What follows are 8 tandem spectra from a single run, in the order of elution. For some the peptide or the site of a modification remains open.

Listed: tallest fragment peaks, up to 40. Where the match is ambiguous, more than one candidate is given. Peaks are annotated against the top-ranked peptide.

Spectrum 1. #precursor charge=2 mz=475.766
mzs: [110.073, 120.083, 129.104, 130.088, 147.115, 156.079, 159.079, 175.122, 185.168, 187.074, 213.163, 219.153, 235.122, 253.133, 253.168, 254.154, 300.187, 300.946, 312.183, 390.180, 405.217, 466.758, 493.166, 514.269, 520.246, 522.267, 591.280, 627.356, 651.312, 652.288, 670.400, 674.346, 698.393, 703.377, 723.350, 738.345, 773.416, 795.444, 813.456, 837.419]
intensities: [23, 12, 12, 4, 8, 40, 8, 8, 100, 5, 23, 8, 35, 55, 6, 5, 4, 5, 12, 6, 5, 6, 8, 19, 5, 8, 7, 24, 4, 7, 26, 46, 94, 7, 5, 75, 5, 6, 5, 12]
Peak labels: y1 156.079, y2 253.133, b4 514.269, b5 627.356, b6 698.393, b7 795.444, y2-18 235.122, b2-17 253.168, a6 670.400, precursor-18^2+ 466.758, Imm-H 110.073
Proposed peptide: LRDEIAPH
Probability: 0.99
Could also be: none close

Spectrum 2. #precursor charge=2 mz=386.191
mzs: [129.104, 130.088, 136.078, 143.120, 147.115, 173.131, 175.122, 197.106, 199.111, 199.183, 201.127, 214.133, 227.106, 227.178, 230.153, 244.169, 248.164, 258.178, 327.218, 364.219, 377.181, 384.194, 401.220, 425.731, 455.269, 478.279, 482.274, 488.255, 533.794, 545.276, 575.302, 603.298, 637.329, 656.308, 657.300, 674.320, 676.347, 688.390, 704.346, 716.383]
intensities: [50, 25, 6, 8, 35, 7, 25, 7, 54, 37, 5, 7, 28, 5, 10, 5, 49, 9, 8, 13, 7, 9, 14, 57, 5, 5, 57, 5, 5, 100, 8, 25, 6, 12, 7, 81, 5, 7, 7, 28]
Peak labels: y1 175.122, y3 401.220, y4 488.255, y5 545.276, y6 674.320, b2 227.106, y3-17 384.194, y6-18 656.308, y6-17 657.300, a2 199.111, precursor-18^2+ 377.181
Proposed peptide: PEGSPER
Probability: 0.99
Could also be: none close

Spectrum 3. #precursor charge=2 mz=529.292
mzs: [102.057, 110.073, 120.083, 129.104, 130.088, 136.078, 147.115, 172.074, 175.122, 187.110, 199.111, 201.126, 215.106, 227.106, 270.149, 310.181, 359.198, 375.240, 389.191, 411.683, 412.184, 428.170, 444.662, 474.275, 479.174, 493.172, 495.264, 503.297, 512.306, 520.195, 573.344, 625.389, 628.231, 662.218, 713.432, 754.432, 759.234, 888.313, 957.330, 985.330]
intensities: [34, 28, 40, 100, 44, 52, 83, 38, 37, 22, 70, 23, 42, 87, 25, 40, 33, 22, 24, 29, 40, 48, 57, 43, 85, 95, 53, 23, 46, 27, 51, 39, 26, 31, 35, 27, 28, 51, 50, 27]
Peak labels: y1 147.115, y6 713.432, b2 215.106, y1-17 130.088, a2 187.110
Proposed peptide: VDEPIIDQK as its M+1 isotope
Probability: 0.35
Could also be: none close

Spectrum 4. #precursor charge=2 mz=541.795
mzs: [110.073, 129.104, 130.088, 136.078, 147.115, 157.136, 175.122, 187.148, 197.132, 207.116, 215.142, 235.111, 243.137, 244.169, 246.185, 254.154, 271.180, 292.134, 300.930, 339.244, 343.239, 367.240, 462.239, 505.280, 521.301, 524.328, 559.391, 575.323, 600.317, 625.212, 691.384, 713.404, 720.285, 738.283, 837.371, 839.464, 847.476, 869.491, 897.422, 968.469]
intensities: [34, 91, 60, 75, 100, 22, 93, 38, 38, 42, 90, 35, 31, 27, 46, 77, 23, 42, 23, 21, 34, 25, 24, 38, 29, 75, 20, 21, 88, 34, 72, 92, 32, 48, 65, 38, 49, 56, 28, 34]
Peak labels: y1 175.122, y5 505.280, y7 691.384, y9 847.476, b2 235.111, b3 292.134, a2 207.116, Imm-Y 136.078
Proposed peptide: YAGVSVGSVSR as its M+1 isotope
Probability: 0.99
Could also be: none close

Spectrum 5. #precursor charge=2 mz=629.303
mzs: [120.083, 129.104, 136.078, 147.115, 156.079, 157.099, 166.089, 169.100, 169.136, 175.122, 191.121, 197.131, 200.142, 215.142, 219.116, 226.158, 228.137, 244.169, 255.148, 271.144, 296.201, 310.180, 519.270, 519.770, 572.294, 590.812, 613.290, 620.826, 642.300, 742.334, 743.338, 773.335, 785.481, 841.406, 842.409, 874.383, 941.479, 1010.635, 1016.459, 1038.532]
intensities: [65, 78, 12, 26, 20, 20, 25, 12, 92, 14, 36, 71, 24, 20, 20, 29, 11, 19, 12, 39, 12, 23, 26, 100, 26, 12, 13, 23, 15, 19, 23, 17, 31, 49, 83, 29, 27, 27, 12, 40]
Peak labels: y1 156.079, y2 255.148, y6 642.300, y7 773.335, y8 874.383, b2 157.099, b3 271.144, a2 129.104
Proposed peptide: GVNLTMNSGEVH
Probability: 0.85
Could also be: none close

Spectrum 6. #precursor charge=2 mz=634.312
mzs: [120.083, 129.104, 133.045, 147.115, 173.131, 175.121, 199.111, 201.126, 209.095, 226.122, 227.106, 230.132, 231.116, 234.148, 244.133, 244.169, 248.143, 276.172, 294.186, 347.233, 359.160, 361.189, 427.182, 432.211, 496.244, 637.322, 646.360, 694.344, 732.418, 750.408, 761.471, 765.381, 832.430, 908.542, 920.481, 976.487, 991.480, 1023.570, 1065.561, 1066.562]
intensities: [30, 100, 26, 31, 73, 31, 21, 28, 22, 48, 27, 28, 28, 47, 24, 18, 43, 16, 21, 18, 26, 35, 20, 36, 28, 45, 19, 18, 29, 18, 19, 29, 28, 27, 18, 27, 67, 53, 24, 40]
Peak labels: y1 175.121, y3 432.211, y5 694.344, y6 765.381, y8 991.480, y8^2+ 496.244, a2 248.143, Imm-F 120.083, Imm-C(cam) 133.045
Proposed peptide: QFPEAYVPC[+57.0215]R as its M+1 isotope
Probability: 0.80
Could also be: none close

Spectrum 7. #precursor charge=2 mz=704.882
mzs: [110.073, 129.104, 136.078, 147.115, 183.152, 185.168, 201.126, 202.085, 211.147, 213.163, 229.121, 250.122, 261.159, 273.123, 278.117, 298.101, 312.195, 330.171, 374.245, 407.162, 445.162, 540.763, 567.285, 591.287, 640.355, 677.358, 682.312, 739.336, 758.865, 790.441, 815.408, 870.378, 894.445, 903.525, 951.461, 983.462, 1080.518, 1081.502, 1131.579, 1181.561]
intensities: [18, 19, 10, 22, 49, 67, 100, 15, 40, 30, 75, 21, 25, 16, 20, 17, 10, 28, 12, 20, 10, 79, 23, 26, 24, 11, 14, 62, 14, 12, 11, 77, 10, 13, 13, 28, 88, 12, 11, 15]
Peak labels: y1 147.115, y7 677.358, y8 790.441, y9 903.525, b2 278.117, b3 407.162, y1-18 129.104, a2 250.122, Imm-Y 136.078
Proposed peptide: NYEVIIVTGTN[+0.9840]GK
Probability: 0.60
Could also be: none close

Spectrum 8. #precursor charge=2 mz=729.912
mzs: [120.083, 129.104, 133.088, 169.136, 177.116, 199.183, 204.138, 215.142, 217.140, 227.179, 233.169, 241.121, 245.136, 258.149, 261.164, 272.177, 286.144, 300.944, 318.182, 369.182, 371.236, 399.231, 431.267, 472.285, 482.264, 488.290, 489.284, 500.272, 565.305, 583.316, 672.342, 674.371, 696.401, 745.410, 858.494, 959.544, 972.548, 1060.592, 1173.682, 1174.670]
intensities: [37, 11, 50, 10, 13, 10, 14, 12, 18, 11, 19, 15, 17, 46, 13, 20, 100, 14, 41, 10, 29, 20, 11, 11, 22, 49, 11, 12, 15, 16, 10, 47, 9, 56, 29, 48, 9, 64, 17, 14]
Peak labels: y2 204.138, y3 318.182, y4 431.267, y5 488.290, y6 674.371, y7 745.410, y8 858.494, y9 959.544, y10 1060.592, y11 1173.682, b3 286.144, b4 399.231, b5 500.272, y1-18 129.104, b5-18 482.264, b6-18 583.316, b7-18 696.401, a3 258.149, a4 371.236, a5 472.285, internal LL-28 199.183, internal LT 215.142, internal LL 227.179
Proposed peptide: N[+0.9840]GLLTTLAWGINGK
Probability: 0.98
Could also be: none close

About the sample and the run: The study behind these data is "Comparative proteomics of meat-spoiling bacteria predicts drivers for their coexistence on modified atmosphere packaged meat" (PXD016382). Digest: trypsin. The mass spectrometer used was Q Exactive HF-X, with HCD as the fragmentation method.